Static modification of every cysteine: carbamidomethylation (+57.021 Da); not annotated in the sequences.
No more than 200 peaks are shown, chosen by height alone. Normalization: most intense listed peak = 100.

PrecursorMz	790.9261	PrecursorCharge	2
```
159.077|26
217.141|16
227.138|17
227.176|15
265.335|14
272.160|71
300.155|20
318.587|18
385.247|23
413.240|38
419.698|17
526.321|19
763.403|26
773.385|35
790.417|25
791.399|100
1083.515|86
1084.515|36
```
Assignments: y8 = 1083.515, b2 = 159.077, b3 = 272.160, b4 = 385.247, internal II = 227.176, y8 M+1 = 1084.515
Best match: SAIILPYFDDWIK
Certainty: 0.90
Modified residues: none; Mass error: +5.7 ppm; Neutral mass: 1579.838 Da

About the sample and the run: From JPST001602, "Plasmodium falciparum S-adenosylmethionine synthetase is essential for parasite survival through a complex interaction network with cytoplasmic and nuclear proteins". Sample conditions: organism: Plasmodium falciparum; strain: NF54; extract: streptavidin pull-down of biotinylated proteins; method: nanoLC-MS/MS Orbitrap Exploris 480 DDA positive mode. The protein sample was treated with trypsin for digestion. Fragmentation technique: HCD.